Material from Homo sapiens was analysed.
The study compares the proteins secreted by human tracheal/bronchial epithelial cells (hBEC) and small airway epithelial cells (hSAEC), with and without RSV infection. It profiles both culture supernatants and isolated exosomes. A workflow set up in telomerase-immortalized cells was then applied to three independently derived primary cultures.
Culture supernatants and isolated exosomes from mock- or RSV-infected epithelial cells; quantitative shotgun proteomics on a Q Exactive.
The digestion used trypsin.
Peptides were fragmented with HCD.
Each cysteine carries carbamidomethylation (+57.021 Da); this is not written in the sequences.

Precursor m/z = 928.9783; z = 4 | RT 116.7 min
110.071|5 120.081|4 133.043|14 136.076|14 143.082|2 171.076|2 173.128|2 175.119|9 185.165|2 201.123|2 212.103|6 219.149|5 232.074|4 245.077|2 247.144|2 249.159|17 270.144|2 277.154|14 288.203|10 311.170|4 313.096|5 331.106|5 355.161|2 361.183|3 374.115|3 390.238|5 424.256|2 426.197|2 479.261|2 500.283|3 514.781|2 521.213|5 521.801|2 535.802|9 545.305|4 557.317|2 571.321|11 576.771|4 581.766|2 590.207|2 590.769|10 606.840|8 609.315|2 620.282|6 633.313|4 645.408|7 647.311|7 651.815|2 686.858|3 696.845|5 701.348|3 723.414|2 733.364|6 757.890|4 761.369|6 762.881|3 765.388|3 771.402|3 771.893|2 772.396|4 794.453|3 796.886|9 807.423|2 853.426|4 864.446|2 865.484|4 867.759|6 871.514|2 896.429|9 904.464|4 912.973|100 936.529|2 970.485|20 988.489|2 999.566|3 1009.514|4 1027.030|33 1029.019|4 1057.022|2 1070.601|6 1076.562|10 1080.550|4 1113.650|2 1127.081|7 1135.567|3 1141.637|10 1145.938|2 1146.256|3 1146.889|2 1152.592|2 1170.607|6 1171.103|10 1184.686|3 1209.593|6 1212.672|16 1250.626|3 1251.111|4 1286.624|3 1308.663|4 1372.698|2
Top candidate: LYLVRPEQAAACSTVLDPNVLVTCNRPEQEIR via the M+1 peak [good]
Formula: C159H263N47O51S2
Source protein: Ephrin-B1 (EFNB1, P98172)
Protein positions: 78-109
Taxon: Homo sapiens
Precursor neutral mass: 3711.884 Da (M+1 peak)
Ion assignments: {"imm. C(cam)": 133.043, "imm. Y": 136.076, "internal-AA": 143.082, "internal-TV-CO": 173.128, "y1": 175.119, "internal-TV": 201.123, "internal-PN": 212.103, "internal-AC": 232.074, "a2": 249.159, "b2": 277.154, "y2": 288.203, "internal-PNV": 311.170, "internal-PEQ": 355.161, "b3": 390.238, "internal-PNVL": 424.256, "internal-PEQA": 426.197, "b8++": 500.283, "b9++": 535.802, "y4": 545.305, "b10++": 571.321, "b11++": 606.840, "b5": 645.408, "y10++": 651.815, "b12++": 686.858, "y11++": 701.348, "y12++": 757.890, "y6": 771.402, "b14-H2O++": 771.893, "b14-H2O++ isotope": 772.396, "y13++": 807.423, "y14++": 864.446, "y15-NH3++": 904.464, "y15++": 912.973, "y16++": 970.485, "b8": 999.566, "y17++": 1027.030, "b9": 1070.601, "y18++": 1076.562, "y19++": 1127.081, "b10": 1141.637, "y20++": 1170.607, "y20++ isotope": 1171.103, "b11": 1212.672, "y21++": 1250.626, "b12": 1372.698}